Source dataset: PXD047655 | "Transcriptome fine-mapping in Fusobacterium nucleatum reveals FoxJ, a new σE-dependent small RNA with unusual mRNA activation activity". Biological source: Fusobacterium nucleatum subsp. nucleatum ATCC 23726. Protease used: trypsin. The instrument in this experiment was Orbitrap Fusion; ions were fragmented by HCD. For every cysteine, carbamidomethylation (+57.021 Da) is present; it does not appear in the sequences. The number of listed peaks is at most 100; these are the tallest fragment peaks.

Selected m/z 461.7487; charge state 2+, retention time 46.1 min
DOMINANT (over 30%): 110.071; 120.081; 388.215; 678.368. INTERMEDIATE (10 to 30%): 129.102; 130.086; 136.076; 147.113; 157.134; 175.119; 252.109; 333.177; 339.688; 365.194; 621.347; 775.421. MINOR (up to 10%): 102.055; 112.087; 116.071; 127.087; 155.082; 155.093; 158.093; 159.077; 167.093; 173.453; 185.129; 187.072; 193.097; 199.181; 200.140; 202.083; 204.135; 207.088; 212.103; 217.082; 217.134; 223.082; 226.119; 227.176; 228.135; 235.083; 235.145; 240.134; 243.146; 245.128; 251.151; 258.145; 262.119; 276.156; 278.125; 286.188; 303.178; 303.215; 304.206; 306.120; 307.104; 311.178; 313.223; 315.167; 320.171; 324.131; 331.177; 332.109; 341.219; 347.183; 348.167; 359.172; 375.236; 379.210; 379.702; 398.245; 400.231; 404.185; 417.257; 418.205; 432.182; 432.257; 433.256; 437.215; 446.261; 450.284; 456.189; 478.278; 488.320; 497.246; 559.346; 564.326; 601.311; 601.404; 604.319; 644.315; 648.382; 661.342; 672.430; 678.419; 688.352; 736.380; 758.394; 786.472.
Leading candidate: FPGGFNKR (99%)
Molecular formula: C43H63N13O10
Explained intensity: 48%
Assignments:
  678.37 y6
  388.22 y7++
  120.08 F immonium
  175.12 y1
  775.42 y7
  621.35 y5
  339.69 y6++
  217.13 a2
  661.34 y6-NH3
  155.08 PG internal
  417.26 y3
  564.33 y4
  212.10 PGG internal
  245.13 b2
  331.18 y6-NH3++
  127.09 PG-CO internal
  400.23 y3-NH3
  158.09 y1-NH3
  311.18 y5++
  262.12 FN internal
  286.19 y2-NH3
  601.31 PGGFNK internal
  243.15 NK internal
  604.32 y5-NH3
  758.39 y7-NH3
  379.70 y7-NH3++
  303.22 y2
  359.17 b4
  112.09 R-NH3 immonium